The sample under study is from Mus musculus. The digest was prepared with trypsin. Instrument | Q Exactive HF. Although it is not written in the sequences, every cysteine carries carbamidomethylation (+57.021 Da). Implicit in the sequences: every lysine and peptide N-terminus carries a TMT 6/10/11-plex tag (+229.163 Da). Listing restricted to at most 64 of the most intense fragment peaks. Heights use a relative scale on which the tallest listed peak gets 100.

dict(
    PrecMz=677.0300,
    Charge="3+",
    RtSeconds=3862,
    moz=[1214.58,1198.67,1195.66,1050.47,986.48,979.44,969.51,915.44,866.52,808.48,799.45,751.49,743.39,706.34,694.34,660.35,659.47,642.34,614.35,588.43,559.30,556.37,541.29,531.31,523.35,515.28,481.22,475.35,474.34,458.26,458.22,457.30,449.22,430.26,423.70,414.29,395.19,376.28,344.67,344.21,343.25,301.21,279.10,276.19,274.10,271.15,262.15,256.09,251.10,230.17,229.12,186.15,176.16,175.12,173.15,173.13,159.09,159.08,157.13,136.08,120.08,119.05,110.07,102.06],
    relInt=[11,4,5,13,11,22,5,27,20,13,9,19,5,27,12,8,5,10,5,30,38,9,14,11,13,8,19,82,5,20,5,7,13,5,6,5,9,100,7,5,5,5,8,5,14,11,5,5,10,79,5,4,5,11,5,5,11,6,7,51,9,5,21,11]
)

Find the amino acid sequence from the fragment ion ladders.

The neutral mass is 2028.068 Da for the 3+ precursor at m/z 677.0300.

y series, read from the C-terminus, beginning at water plus a proton (19.018):
y1 376.28: +357.26 = K(+229.16)
y2 475.35: +99.07 = V
y3 588.43: +113.08 = L/I
y4 751.49: +163.06 = Y
y5 866.52: +115.03 = D
End of the y ladder to MH+: 1162.56 = a gap that this step does not resolve

The b ladder begins at 1.007 (a proton) and is read from the N-terminus:
b? 344.21: +343.20 = possibly N, or G + G, after taking off the terminal +229.16
b? 458.26: +114.05 = N
b? 559.30: +101.04 = T
b? 706.34: +147.04 = M(+15.99)
b? 979.44: +273.10 = maybe C(+57.02) + L/I, or S + W; order not shown
b? 1050.47: +71.03 = A

Between the cleavages of b 1050.47 and y 866.52, by the precursor mass: 113.09 = L/I

Combined: [gap 343.20]NTM[Oxidation][gap 273.10]ALDYLVK. These steps give only the mass of each gap. Leu and Ile weigh the same, so both are written L.

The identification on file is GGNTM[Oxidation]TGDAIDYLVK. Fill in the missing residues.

[TMT6plex]-GG weighs 343.206, for the gap of 343.20.
TGD weighs 273.096, for the gap of 273.10.
Its calculated mass is 2028.060 Da, and the precursor gives 2028.068.

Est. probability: 0.99
Fragment matches: 136.08 is Y immonium; 159.08 is TG internal; 229.12 is ID internal; 230.17 is cleaved tag; 251.10 is DY-CO internal; 256.09 is TGD-H2O internal; 274.10 is TGD internal; 279.10 is DY internal; 344.21 is b2; 376.28 is y1; 430.26 is a3; 458.26 is b3; 475.35 is y2; 531.31 is a4; 541.29 is b4-H2O; 559.30 is b4; 588.43 is y3; 642.34 is b5-CH4SO; 706.34 is b5; 743.39 is b6-CH4SO; 751.49 is y4; 866.52 is y5; 915.44 is b8-CH4SO; 979.44 is b8; 986.48 is b9-CH4SO; 1050.47 is b9; 1214.58 is b11-CH4SO